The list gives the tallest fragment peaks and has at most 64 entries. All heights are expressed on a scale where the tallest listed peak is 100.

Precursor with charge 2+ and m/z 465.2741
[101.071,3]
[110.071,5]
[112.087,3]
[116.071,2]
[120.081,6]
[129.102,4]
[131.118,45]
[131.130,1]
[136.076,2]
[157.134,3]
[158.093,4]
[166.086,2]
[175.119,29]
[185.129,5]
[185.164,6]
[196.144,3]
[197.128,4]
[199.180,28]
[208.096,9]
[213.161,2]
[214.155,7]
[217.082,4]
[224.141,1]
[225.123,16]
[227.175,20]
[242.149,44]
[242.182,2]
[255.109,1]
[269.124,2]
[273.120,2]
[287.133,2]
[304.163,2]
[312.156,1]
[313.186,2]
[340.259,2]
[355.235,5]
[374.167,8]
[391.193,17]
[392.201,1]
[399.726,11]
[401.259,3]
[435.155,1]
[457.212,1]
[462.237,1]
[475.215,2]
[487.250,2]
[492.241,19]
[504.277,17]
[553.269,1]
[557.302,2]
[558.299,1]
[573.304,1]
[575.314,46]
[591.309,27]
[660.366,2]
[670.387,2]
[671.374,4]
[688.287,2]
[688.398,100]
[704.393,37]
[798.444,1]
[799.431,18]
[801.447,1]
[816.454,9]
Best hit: LQLALSER
Confidence in the match: 0.99
Mods: none
Calculated mass: 928.5342 Da
Intensity explained: 59%
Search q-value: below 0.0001
Taxon: Cupriavidus metallidurans
Neutral mass: 928.534 Da
Stretches of unproven order: none
Explained peaks:
ion	m/z
y1	175.119
y2	304.163
y3	391.193
y4	504.277
y5	575.314
y6	688.398
y7	816.454
b2	242.149
b3	355.235
y1-NH3	158.093
y2-NH3	287.133
y3-NH3	374.167
y4-NH3	487.250
y5-H2O	557.302
y6-H2O	670.387
y6-NH3	671.374
y7-H2O	798.444
y7-NH3	799.431
y7-H2O^2+	399.726
b2-H2O	224.141
b2-NH3	225.123
a2	214.155
internal LA-CO	157.134
internal LA	185.129
internal SE	217.082
internal QLA	313.186
Imm-Q	101.071
Imm-R-NH3	112.087
Looks chimeric with: LLIVTTDR, charge 2, m/z 465.78; its peaks: b2 227.175, b3 340.259, y4 492.241, y5 591.309, y6 704.393

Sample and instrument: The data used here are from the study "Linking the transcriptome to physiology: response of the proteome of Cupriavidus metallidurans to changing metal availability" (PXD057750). The sample derives from Cupriavidus metallidurans CH34. The sample: medium: Tris-buffered mineral salt medium with sodium gluconate. Proteolytic enzyme: trypsin. How were the spectra acquired? On Orbitrap Exploris 480, using HCD.